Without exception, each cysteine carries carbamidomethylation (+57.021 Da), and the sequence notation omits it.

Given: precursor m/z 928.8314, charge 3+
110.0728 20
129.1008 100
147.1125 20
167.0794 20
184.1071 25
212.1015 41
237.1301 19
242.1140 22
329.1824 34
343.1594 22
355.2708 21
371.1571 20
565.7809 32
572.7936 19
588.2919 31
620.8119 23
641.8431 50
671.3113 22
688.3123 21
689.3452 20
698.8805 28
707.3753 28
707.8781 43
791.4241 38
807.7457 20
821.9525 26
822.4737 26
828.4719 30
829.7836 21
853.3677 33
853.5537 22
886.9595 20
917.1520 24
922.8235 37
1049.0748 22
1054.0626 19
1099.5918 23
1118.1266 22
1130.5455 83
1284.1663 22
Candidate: ALNDHHVLLEGTLLKPNMVTPGSEAK
ID confidence: fairly high
Calculated mass: 2783.4640 Da
Precursor error: +3.0 ppm
Matched intensity: 61%
Cleavages seen: 8 of 25
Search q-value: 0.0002
Order taken from the database: A1-H6, V7-E10, G11-L13, L14-K15, P16-V19, P21-E24
Fragment annotation: 110.0728 H immonium | 129.1008 y1-H2O | 147.1125 y1 | 184.1071 internal PN-CO | 212.1015 internal PN | 242.1140 internal PGS | 329.1824 y3-H2O | 343.1594 internal LND | 355.2708 internal LLK | 371.1571 internal PGSE | 565.7809 y11(2+) | 588.2919 y6 | 620.8119 y12-H2O(2+) | 688.3123 b6 | 689.3452 y7 | 707.3753 b13(2+) | 707.8781 b13(2+) isotope | 821.9525 y16(2+) | 922.8235 p-H2O(3+) | 1049.0748 y20(2+) | 1130.5455 y11 | 1284.1663 b24(2+)

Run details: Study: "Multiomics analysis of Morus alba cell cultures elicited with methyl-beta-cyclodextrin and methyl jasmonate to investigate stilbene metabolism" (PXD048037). The material is from Morus alba. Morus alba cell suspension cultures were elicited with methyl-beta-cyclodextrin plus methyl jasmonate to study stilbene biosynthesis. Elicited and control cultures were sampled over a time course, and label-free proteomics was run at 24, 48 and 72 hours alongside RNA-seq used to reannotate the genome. Sample details: material: suspension culture cells; extract: total protein, phenol extraction, tryptic digest; time: 72 h. Proteolysis: trypsin. Instrument = 6550 iFunnel Q-TOF LC/MS; fragmentation = CID.